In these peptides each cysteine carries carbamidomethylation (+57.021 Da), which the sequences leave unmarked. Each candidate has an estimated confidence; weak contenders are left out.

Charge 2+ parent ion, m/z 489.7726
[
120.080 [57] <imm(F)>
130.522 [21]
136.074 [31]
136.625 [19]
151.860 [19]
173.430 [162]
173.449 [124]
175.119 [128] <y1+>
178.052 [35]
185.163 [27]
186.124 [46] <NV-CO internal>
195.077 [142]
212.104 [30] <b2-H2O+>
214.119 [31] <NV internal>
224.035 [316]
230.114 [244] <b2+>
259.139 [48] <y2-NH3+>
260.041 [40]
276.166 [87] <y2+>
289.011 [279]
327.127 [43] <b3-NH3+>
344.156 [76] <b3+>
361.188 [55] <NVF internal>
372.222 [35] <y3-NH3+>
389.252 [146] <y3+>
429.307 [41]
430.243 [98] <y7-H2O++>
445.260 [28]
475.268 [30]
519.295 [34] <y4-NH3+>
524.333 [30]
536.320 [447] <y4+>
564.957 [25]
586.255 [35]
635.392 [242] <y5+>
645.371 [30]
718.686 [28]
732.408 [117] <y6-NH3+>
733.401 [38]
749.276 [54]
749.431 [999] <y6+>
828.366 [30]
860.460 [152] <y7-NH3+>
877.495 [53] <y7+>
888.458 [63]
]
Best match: TQNVFLTR
Assignment confidence: almost certain, 99%
Other possibilities: none
Chemical formula: C43H71N13O13
Bonds covered: 7 of 7
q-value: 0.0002
Source protein: Serine/threonine-protein kinase Nek4 (Nek4, Q9Z1J2)
Position in protein: 134-141
Residues whose order the peaks leave open: none

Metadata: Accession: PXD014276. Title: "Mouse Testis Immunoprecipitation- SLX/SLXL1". The sample comes from Mus musculus. Sample conditions: material: testis lysate; treatment: SLX/SLXL1 antibody immunoprecipitation. Digestion: trypsin. The spectra were recorded with HCD fragmentation.